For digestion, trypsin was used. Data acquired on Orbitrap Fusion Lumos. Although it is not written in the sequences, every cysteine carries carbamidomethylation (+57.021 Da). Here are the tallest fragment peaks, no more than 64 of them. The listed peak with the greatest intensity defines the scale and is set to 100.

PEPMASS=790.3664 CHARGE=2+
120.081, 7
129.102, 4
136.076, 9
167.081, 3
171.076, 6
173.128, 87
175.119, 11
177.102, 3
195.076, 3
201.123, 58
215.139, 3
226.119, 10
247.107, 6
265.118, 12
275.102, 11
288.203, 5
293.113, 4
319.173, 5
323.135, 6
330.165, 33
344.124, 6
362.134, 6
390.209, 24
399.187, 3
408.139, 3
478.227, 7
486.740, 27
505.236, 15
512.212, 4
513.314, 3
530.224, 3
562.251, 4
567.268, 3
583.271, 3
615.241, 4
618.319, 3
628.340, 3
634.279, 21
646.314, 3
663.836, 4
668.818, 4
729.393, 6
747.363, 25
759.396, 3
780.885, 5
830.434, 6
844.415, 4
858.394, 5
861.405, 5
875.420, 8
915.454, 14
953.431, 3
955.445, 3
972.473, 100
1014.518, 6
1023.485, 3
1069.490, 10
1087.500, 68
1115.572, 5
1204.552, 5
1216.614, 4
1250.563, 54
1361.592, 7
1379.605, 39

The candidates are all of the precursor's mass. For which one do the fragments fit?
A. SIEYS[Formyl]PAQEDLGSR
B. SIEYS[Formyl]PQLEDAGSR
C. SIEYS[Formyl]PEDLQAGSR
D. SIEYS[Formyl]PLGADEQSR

The answer is B. Looking at matched b and y ions, we get 10 for A, 14 for B, 11 for C and 11 for D.

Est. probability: 90%
Peak annotations: [(136.08, "Y immonium"), (173.13, "a2"), (175.12, "y1"), (201.12, "b2"), (226.12, "int. PQ"), (265.12, "int. EY-CO"), (275.10, "int. EY-H2O"), (293.11, "int. EY"), (319.17, "y3"), (330.17, "b3"), (390.21, "y4"), (408.14, "int. EYS[Formyl]"), (478.23, "y9-NH3++"), (486.74, "y9++"), (505.24, "y5"), (583.27, "int. PQLED"), (634.28, "y6"), (747.36, "y7"), (858.39, "y8-NH3"), (875.42, "y8"), (955.45, "y9-NH3"), (972.47, "y9"), (1069.49, "y10-H2O"), (1087.50, "y10"), (1250.56, "y11"), (1361.59, "y12-H2O"), (1379.61, "y12")]